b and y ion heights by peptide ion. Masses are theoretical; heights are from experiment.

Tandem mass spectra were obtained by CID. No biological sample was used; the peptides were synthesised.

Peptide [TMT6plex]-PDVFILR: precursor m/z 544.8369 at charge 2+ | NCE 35
(175.119, 10%) y1,
(288.203, 2%) y2,
(401.287, 2%) y3,
(442.250, 90%) b2,
(548.355, 1%) y4,
(647.424, 100%) y5,
(688.387, 37%) b4,
(762.451, 5%) y6,
(801.471, 57%) b5,
(914.555, 35%) b6

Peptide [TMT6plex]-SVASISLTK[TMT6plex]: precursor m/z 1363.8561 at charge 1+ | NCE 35
(416.271, 13%) b2,
(477.323, 36%) y2,
(487.308, 31%) b3,
(574.340, 67%) b4,
(590.407, 26%) y3,
(677.440, 100%) y4,
(687.424, 68%) b5,
(774.456, 83%) b6,
(790.524, 27%) y5,
(877.556, 59%) y6,
(887.540, 44%) b7,
(948.593, 70%) y7,
(988.588, 96%) b8,
(1047.661, 40%) y8

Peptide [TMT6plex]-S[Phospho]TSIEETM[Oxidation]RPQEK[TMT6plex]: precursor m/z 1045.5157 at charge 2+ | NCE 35
(376.276, 48%) y1,
(397.169, 6%) b1,
(498.216, 3%) b2,
(505.318, 6%) y2,
(517.287, 1%) y6(2+),
(567.811, 2%) y7(2+),
(585.248, 4%) b3,
(632.332, 12%) y8(2+),
(633.377, 4%) y3,
(680.805, 3%) b9(2+),
(698.332, 2%) b4,
(729.331, 27%) b10(2+),
(730.430, 65%) y4,
(753.395, 5%) y10(2+),
(793.360, 4%) b11(2+),
(827.375, 22%) b5,
(847.435, 50%) y12(2+),
(857.881, 27%) b12(2+),
(886.531, 25%) y5,
(956.418, 100%) b6,
(1033.566, 9%) y6,
(1134.614, 24%) y7,
(1263.656, 40%) y8,
(1360.602, 20%) b9,
(1392.699, 14%) y9,
(1505.783, 10%) y10,
(1585.713, 3%) b11,
(1592.815, 9%) y11,
(1693.863, 12%) y12,
(1714.756, 12%) b12

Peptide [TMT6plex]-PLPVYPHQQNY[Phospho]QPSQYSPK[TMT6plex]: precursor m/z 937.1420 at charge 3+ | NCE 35
(376.276, 12%) y1,
(440.307, 11%) b2,
(469.761, 2%) y6(2+),
(473.328, 26%) y2,
(517.305, 4%) b7(2+),
(518.287, 3%) y7(2+),
(537.360, 2%) b3,
(560.361, 14%) y3,
(581.335, 8%) b8(2+),
(636.428, 17%) b4,
(645.364, 13%) b9(2+),
(702.385, 16%) b10(2+),
(703.831, 3%) y9(2+),
(723.424, 15%) y4,
(760.853, 4%) y10(2+),
(799.492, 35%) b5,
(823.900, 16%) b11(2+),
(824.882, 15%) y11(2+),
(851.482, 10%) y5,
(887.929, 100%) b12(2+),
(888.911, 19%) y12(2+),
(896.544, 15%) b6,
(957.441, 6%) y13(2+),
(979.972, 1%) b14(2+),
(1005.967, 14%) y14(2+),
(1033.603, 19%) b7,
(1035.567, 67%) y7,
(1044.001, 6%) b15(2+),
(1087.499, 7%) y15(2+),
(1125.533, 13%) b16(2+),
(1137.033, 2%) y16(2+),
(1161.662, 8%) b8,
(1163.626, 9%) y8,
(1169.049, 5%) b17(2+),
(1185.559, 13%) y17(2+),
(1217.575, 4%) b18(2+),
(1242.102, 2%) y18(2+),
(1289.720, 3%) b9,
(1403.763, 2%) b10,
(1406.656, 3%) y9,
(1520.698, 4%) y10,
(1646.793, 1%) b11,
(1774.852, 2%) b12

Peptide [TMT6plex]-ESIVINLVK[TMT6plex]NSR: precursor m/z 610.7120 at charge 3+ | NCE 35
(262.151, 6%) y2,
(359.213, 33%) b1,
(367.230, 14%) y4(2+),
(376.194, 14%) y3,
(416.764, 11%) y5(2+),
(446.245, 14%) b2,
(473.306, 11%) y6(2+),
(530.327, 14%) y7(2+),
(559.329, 44%) b3,
(586.869, 25%) y8(2+),
(636.404, 22%) y9(2+),
(658.397, 100%) b4,
(692.945, 22%) y10(2+),
(727.971, 64%) b9(2+),
(733.452, 19%) y4,
(736.462, 92%) y11(2+),
(771.481, 31%) b5,
(784.992, 22%) b10(2+),
(828.508, 58%) b11(2+),
(832.520, 25%) y5,
(885.524, 39%) b6,
(945.604, 6%) y6,
(998.608, 14%) b7,
(1059.647, 17%) y7,
(1097.677, 6%) b8,
(1172.731, 6%) y8,
(1271.800, 3%) y9

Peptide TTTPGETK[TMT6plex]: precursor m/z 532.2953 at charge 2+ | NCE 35
(304.150, 2%) b3,
(376.276, 5%) y1,
(380.724, 100%) y5(2+),
(431.248, 48%) y6(2+),
(477.323, 9%) y2,
(587.267, 3%) b6,
(606.366, 2%) y3,
(663.387, 2%) y4,
(688.315, 2%) b7,
(760.440, 30%) y5,
(861.488, 2%) y6

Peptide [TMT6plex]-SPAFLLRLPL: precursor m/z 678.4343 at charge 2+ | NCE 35
(229.155, 9%) y2,
(317.202, 30%) b1,
(342.239, 2%) y3,
(485.292, 6%) b3,
(498.340, 6%) y4,
(507.819, 100%) b7(2+),
(520.337, 2%) y9(2+),
(564.361, 21%) b8(2+),
(611.424, 7%) y5,
(612.887, 9%) b9(2+),
(632.361, 18%) b4,
(724.508, 6%) y6,
(745.445, 24%) b5,
(858.529, 12%) b6,
(871.576, 7%) y7,
(942.614, 4%) y8,
(1014.630, 4%) b7,
(1039.666, 82%) y9,
(1127.714, 10%) b8

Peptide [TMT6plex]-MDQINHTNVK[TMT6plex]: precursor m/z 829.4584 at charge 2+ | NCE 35
(361.211, 12%) b1,
(376.276, 38%) y1,
(414.250, 2%) y5(2+),
(471.272, 12%) y6(2+),
(475.344, 19%) y2,
(476.238, 83%) b2,
(484.745, 5%) b6(2+),
(527.814, 1%) y7(2+),
(589.387, 27%) y3,
(591.843, 2%) y8(2+),
(604.296, 37%) b3,
(641.824, 5%) b9(2+),
(649.357, 5%) y9(2+),
(690.435, 43%) y4,
(717.380, 35%) b4,
(831.423, 4%) b5,
(941.537, 38%) y6,
(968.482, 24%) b6,
(1054.621, 26%) y7,
(1069.530, 9%) b7,
(1182.679, 100%) y8,
(1183.573, 53%) b8,
(1282.641, 20%) b9,
(1297.706, 12%) y9

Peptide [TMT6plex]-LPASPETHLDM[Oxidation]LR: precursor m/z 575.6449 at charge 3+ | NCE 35
(175.119, 6%) y1,
(288.203, 6%) y2,
(343.254, 33%) b1,
(400.708, 50%) y6(2+),
(435.238, 28%) y3,
(440.307, 6%) b2,
(451.232, 100%) y7(2+),
(511.344, 22%) b3,
(515.753, 6%) y8(2+),
(531.793, 89%) b8(2+),
(550.265, 72%) y4,
(564.279, 83%) y9(2+),
(588.335, 28%) b9(2+),
(598.376, 89%) b4,
(607.795, 11%) y10(2+),
(643.314, 6%) y11(2+),
(645.848, 28%) b10(2+),
(663.349, 83%) y5,
(691.840, 56%) y12(2+),
(719.366, 17%) b11(2+),
(775.908, 11%) b12(2+),
(800.408, 33%) y6,
(824.472, 78%) b6,
(901.456, 11%) y7,
(925.519, 39%) b7

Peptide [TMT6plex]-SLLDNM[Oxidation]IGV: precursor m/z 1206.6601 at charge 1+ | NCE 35
(430.286, 8%) b2,
(543.370, 16%) b3,
(658.397, 100%) b4,
(772.440, 27%) b5,
(890.465, 2%) y8,
(919.476, 39%) b6,
(1032.560, 57%) b7,
(1089.581, 22%) b8

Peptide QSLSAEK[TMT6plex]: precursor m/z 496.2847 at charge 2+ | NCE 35
(216.098, 3%) b2,
(329.182, 5%) b3,
(332.197, 3%) y4(2+),
(376.276, 25%) y1,
(388.739, 4%) y5(2+),
(416.214, 3%) b4,
(432.255, 2%) y6(2+),
(487.251, 100%) b5,
(505.318, 27%) y2,
(576.355, 13%) y3,
(616.294, 2%) b6,
(663.387, 13%) y4,
(776.472, 4%) y5,
(863.504, 5%) y6

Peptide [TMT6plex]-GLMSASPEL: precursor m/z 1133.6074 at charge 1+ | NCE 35
(358.197, 1%) y3,
(400.276, 8%) b2,
(531.316, 17%) b3,
(618.348, 23%) b4,
(689.385, 44%) b5,
(776.417, 100%) b6,
(873.470, 1%) b7,
(1002.513, 31%) b8

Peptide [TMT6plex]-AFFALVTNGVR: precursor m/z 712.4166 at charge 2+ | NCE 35
(273.653, 27%) y5(2+),
(274.187, 4%) y2,
(301.207, 62%) b1,
(331.209, 7%) y3,
(445.252, 10%) y4,
(448.276, 62%) b2,
(546.299, 29%) y5,
(595.344, 57%) b3,
(645.368, 36%) y6,
(666.381, 78%) b4,
(758.452, 45%) y7,
(779.465, 98%) b5,
(829.489, 72%) y8,
(878.534, 81%) b6,
(976.557, 85%) y9,
(979.581, 26%) b7,
(1093.624, 9%) b8,
(1123.626, 100%) y10,
(1150.646, 21%) b9,
(1249.714, 23%) b10

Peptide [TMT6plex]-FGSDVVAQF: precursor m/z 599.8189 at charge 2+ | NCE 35
(294.145, 21%) y2,
(365.182, 18%) y3,
(377.239, 2%) b1,
(434.260, 5%) b2,
(464.250, 9%) y4,
(521.292, 3%) b3,
(563.319, 3%) y5,
(636.319, 3%) b4,
(735.387, 38%) b5,
(834.456, 100%) b6,
(905.493, 52%) b7,
(1033.552, 6%) b8